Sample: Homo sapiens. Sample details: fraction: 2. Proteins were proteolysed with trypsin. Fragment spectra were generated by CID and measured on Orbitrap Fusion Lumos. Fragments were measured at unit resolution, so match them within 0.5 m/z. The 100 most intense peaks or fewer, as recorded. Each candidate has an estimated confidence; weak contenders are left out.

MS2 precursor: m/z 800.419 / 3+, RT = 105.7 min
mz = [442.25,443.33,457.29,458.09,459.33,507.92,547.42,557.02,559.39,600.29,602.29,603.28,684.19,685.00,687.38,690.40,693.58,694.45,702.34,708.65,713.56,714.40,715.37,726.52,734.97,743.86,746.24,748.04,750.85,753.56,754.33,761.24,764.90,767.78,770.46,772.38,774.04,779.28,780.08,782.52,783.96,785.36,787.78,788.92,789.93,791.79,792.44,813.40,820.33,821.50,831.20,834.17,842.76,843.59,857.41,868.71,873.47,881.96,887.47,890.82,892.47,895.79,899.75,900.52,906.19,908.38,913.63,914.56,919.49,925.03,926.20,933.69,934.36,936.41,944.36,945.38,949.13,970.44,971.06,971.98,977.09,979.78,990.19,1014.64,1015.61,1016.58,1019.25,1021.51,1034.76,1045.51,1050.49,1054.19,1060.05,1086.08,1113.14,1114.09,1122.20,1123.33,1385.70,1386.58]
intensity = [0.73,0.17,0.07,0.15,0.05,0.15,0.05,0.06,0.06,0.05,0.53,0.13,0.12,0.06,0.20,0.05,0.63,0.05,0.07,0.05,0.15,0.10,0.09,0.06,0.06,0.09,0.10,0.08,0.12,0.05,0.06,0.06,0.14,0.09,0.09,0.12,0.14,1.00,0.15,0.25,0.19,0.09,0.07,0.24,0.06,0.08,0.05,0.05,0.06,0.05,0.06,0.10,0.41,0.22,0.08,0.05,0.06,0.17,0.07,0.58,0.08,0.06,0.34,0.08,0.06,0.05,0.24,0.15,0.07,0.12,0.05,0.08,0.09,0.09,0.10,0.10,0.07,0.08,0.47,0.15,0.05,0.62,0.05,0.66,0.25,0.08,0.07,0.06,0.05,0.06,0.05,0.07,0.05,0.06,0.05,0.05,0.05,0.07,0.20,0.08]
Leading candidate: [+229.1629]-GLSLIEATPENDNTLC[+57.0215]PGLR, probable, 90%
Mods: a TMT 6/10/11-plex tag on the N-terminus and carbamidomethylation on C16
Chemical formula: C99[13C]4H172N27[15N]O35S
Source protein: Cyclin-G2 (CCNG2, Q16589)
Measured neutral mass: 2398.235 Da
Order not fixed by the main ion series: G1-I5, P9-N11, D12-N13, T14-L15, P17-L19
Assignments:
m/z 779.28: y14^2
m/z 442.25: y4
m/z 1014.64: b8
m/z 693.58: y12^2
m/z 979.78: b16^2
m/z 890.82: b15-18^2
m/z 602.29: y5
m/z 842.76: b14^2 or b6
m/z 899.75: b15^2
m/z 1015.61: b8 13C
m/z 913.63: b7
m/z 1385.70: y12
m/z 443.33: y4 13C
m/z 914.56: b7 13C
m/z 713.56: b5
m/z 603.28: y5 13C
m/z 834.17: b14-18^2
m/z 743.86: y13^2
m/z 770.46: y14-18^2
m/z 1386.58: y12 13C
m/z 1045.51: y9
m/z 1113.14: b19^2
m/z 792.44: b13^2